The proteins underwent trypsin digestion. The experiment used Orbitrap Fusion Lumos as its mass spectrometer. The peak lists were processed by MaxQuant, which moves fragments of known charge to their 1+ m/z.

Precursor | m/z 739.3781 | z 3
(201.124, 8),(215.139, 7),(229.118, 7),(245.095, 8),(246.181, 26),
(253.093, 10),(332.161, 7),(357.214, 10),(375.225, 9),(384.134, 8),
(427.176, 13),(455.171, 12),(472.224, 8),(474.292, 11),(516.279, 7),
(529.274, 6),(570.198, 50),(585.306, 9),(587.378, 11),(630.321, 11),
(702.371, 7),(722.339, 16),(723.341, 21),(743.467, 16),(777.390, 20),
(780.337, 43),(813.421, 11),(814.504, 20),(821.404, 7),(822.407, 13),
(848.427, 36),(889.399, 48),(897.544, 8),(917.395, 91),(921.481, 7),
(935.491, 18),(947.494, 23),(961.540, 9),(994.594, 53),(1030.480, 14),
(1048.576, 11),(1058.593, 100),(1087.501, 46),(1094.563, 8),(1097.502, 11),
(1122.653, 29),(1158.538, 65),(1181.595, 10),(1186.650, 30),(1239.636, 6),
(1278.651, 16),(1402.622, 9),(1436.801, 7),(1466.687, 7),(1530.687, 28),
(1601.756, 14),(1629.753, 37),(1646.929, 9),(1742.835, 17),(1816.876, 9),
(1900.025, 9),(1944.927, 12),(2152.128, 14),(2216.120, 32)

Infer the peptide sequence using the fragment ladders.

Given a precursor m/z of 739.3781 and a charge of 3+, the neutral mass equals 2215.112 Da.

Reading from the C-terminal end, the y series starts at water plus a proton (19.018):
y2 246.181: +227.163 = a gap consistent with K + V
y3 375.225: +129.044 = E
y4 474.292: +99.067 = V
y5 587.378: +113.086 = L/I
y? 743.467: +156.089 = a gap consistent with R, or G + V
y? 814.504: +71.037 = A
y? 961.540: +147.036 = M(+15.99)
y? 1058.593: +97.053 = P
y? 1186.650: +128.057 = a gap consistent with Q, or A + G
y? 1436.801: +250.151 = a gap consistent with H + L/I
y? 1646.929: +210.128 = a gap consistent with L/I + P
End of the y ladder to MH+: 569.19 = an unassigned stretch

b ions read from the N-terminal end; the starting point is a proton (1.007):
b? 455.171: +454.164 = an unassigned stretch
b? 570.198: +115.027 = D
b? 780.337: +210.139 = a gap consistent with L/I + P
b? 917.395: +137.058 = H
b? 1030.480: +113.085 = L/I
b? 1087.501: +57.021 = G
b? 1158.538: +71.037 = A
b? 1402.622: +244.084 = a gap consistent with D + E, or M(+15.99) + P
b? 1530.687: +128.065 = a gap consistent with Q, or A + G
b? 1629.753: +99.066 = V
b? 1742.835: +113.082 = L/I

Across the two ladders, b 1530.687 to the complement of y 743.467: 57.03 = G

These steps get as far as [gap 454.164]D[gap 210.139]HLGAPM[+15.9949]AGVLVE[gap 227.163], leaving the gaps open. L = Leu or Ile.

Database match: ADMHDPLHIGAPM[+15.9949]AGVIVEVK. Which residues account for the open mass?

454.164 = ADMH (calculated 454.163)
210.139 = PL (calculated 210.137)
227.163 = VK (calculated 227.163)
The whole peptide comes to 2215.113 Da, against 2215.112 measured.

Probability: 99%
Explained peaks: internal-VE-CO at 201.124, internal-VE at 229.118, internal-PM[+15.9949] at 245.095, y2 at 246.181, internal-HD at 253.093, y3-H2O at 357.214, y3 at 375.225, internal-DMH at 384.134, a4 at 427.176, b4 at 455.171, internal-PM[+15.9949]AGV at 472.224, y4 at 474.292, b5 at 570.198, internal-PM[+15.9949]AGVI at 585.306, y5 at 587.378, y7 at 743.467, b7 at 780.337, y8 at 814.504, a8 at 889.399, y9-CH4SO at 897.544, b8 at 917.395, y9 at 961.540, y10-CH4SO at 994.594, b9 at 1030.480, y10 at 1058.593, b10 at 1087.501, y12-CH4SO at 1122.653, b11 at 1158.538, y12 at 1186.650, b13 at 1402.622, y14 at 1436.801, b15-CH4SO at 1466.687, b15 at 1530.687, a16 at 1601.756, b16 at 1629.753, y16 at 1646.929, b17 at 1742.835, precursor at 2216.120